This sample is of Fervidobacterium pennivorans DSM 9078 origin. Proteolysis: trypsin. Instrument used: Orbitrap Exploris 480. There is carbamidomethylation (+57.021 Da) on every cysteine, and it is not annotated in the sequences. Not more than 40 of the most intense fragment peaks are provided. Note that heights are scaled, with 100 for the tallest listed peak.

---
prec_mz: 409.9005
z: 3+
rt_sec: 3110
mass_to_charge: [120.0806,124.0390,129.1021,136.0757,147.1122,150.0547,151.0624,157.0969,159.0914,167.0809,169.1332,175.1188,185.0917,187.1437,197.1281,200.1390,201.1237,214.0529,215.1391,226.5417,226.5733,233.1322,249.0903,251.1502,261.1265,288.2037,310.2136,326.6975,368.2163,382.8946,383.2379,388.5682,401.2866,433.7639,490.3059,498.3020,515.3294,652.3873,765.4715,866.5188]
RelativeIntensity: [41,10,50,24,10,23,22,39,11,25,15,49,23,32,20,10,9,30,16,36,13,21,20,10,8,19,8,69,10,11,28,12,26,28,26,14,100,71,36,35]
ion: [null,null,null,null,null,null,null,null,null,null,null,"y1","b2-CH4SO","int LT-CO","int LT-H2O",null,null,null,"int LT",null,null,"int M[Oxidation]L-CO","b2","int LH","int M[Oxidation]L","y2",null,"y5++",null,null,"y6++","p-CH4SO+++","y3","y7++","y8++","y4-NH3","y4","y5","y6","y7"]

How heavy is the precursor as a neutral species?
1226.680 Da, calculated as (m/z − 1.00728) × 3.

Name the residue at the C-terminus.
R, arginine.

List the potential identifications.
TM[Oxidation]LTLHNLIR, probability 99%